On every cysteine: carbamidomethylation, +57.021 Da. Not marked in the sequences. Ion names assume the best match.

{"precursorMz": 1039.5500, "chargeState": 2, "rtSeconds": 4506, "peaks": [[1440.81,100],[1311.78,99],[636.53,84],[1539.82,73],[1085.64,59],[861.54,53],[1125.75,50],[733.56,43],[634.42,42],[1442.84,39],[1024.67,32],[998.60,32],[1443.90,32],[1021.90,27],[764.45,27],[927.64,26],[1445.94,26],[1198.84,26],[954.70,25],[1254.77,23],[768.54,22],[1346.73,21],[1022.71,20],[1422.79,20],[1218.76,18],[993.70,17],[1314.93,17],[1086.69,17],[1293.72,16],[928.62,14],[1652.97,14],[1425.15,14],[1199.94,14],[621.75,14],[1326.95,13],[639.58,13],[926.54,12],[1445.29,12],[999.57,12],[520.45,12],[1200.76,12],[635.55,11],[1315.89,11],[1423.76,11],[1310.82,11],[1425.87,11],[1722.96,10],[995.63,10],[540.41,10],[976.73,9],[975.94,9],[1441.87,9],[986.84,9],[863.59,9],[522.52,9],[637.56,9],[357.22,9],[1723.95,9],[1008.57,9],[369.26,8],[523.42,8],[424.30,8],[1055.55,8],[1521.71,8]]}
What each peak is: 1440.81 y13+; 636.53 y6+; 1539.82 b13+; 1085.64 y10+; 1442.84 b12+; 998.60 y9+; 1443.90 b12+ isotope; 764.45 y7+; 927.64 y8+; 1198.84 y11+; 1422.79 y13-H2O+; 993.70 b8+; 1086.69 y10+ isotope; 928.62 y8+ isotope; 1199.94 y11+ isotope; 999.57 y9+ isotope; 1441.87 y13+ isotope; 863.59 b7-NH3+; 637.56 y6+ isotope; 369.26 y3+ or a3+; 1521.71 b13-H2O+
Proposed peptide: MK[Label:13C(6)15N(2)]EQLNQLSAYQPGLSPR[Label:13C(6)15N(4)] [almost certain]
Chemical formula: C77[13C]12H146N20[15N]6O28S
Calculated monoisotopic mass: 2077.0745 Da
Precursor error: +5.3 ppm
Share of listed intensity explained: 44%
Protein's organism: Staphylococcus aureus
Measured neutral mass: 2077.085 Da
Order taken from the database: M1-L5, N6-Q7, G14-R18

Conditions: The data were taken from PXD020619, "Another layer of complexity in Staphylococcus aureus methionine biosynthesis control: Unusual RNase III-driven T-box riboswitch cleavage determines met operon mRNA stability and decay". Origin (species): Staphylococcus aureus subsp. aureus str. Newman. Protein digestion was performed with trypsin. Which fragmentation method? CID. The fragment scans are low resolution (about ±0.5 m/z).